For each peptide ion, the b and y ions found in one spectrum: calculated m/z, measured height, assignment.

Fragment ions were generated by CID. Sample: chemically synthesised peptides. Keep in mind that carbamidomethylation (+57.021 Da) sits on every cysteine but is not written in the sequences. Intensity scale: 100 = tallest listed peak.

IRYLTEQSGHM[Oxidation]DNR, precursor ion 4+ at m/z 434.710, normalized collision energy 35
145.0846, 1 "y2^2"
175.1190, 3 "y1"
230.0992, 1 "y5^3"
249.1064, 2 "y6^3"
270.1924, 7 "b2"
273.6736, 6 "b4^2"
276.1158, 2 "y4^2"
278.1171, 1 "y7^3"
289.1619, 16 "y2"
320.8033, 16 "y8^3"
324.1974, 43 "b5^2"
344.6452, 4 "y5^2"
363.8174, 18 "y9^3"
373.1559, 21 "y6^2"
388.7187, 42 "b6^2"
397.5000, 25 "y10^3"
404.1888, 3 "y3"
416.6720, 63 "y7^2"
435.1947, 1 "y11^3"
444.8837, 3 "b11^3"
452.7480, 11 "b7^2"
480.7012, 100 "y8^2"
489.5491, 4 "y12^3"
496.2640, 9 "b8^2"
521.2403, 2 "b13^3"
541.5828, 6 "y13^3"
545.2225, 63 "y9^2"
546.3398, 31 "b4"
551.2242, 8 "y4"
593.3042, 1 "b10^2"
595.7464, 34 "y10^2"
647.3875, 16 "b5"
652.2884, 1 "y11^2"
688.2831, 1 "y5"
745.3046, 1 "y6"
776.4301, 7 "b6"
781.3568, 1 "b13^2"
811.8706, 1 "y13^2"
832.3366, 1 "y7"
904.4887, 1 "b7"

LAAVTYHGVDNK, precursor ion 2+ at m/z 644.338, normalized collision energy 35
185.1284, 5 "b2"
256.1656, 19 "b3"
261.1557, 38 "y2"
355.2340, 6 "b4"
376.1827, 12 "y3"
407.2163, 1 "b8^2"
456.2816, 6 "b5"
467.2249, 6 "y8^2"
475.2511, 6 "y4"
514.2640, 1 "b10^2"
516.7591, 15 "y9^2"
532.2725, 33 "y5"
552.2776, 73 "y10^2"
571.2855, 1 "b11^2"
587.7962, 23 "y11^2"
619.3450, 6 "b6"
669.3315, 34 "y6"
756.4039, 21 "b7"
813.4254, 5 "b8"
832.3948, 40 "y7"
912.4938, 22 "b9"
933.4424, 100 "y8"
1027.5208, 90 "b10"
1032.5109, 14 "y9"
1103.5480, 14 "y10"
1141.5636, 9 "b11"
1174.5851, 1 "y11"

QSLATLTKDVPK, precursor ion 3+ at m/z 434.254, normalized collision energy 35
147.1128, 9 "y1"
172.1206, 1 "y3^2"
216.0979, 4 "b2"
244.1656, 23 "y2"
293.6816, 8 "y5^2"
329.1819, 1 "b3"
343.2340, 59 "y3"
344.2054, 45 "y6^2"
400.2191, 1 "b4"
451.2713, 83 "y8^2"
458.2609, 21 "y4"
479.7638, 10 "b9^2"
486.7899, 100 "y9^2"
501.2667, 1 "b5"
529.2980, 6 "b10^2"
543.3319, 33 "y10^2"
577.8244, 46 "b11^2"
586.3559, 26 "y5"
586.8479, 26 "y11^2"
614.3508, 1 "b6"
687.4036, 21 "y6"
715.3985, 2 "b7"
800.4876, 2 "y7"
843.4935, 1 "b8"
901.5353, 1 "y8"
958.5204, 1 "b9"
1057.5887, 1 "b10"

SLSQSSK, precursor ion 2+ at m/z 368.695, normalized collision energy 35
147.1128, 3 "y1"
201.1234, 33 "b2"
225.1214, 1 "y4^2"
234.1448, 1 "y2"
268.6374, 1 "y5^2"
288.1554, 2 "b3"
321.1768, 2 "y3"
325.1794, 2 "y6^2"
416.2140, 1 "b4"
449.2354, 2 "y4"
503.2460, 1 "b5"
536.2675, 100 "y5"
590.2780, 2 "b6"
649.3515, 1 "y6"

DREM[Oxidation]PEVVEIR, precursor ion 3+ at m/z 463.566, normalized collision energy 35
175.1190, 3 "y1"
201.0926, 1 "b3^2"
209.1264, 1 "y3^2"
258.6606, 19 "y4^2"
272.1353, 2 "b2"
274.6103, 4 "b4^2"
288.2030, 6 "y2"
308.1949, 10 "y5^2"
323.1367, 3 "b5^2"
372.7162, 1 "y6^2"
387.6580, 78 "b6^2"
401.1779, 4 "b3"
417.2456, 24 "y3"
421.2425, 27 "y7^2"
437.1922, 100 "b7^2"
486.7264, 30 "b8^2"
516.3140, 68 "y4"
548.2133, 32 "b4"
551.2477, 9 "b9^2"
559.2816, 2 "y9^2"
607.7897, 3 "b10^2"
615.3824, 56 "y5"
637.3321, 3 "y10^2"
645.2661, 4 "b5"
744.4250, 1 "y6"
774.3087, 10 "b6"
841.4778, 2 "y7"
873.3771, 6 "b7"
972.4455, 1 "b8"
1101.4882, 1 "b9"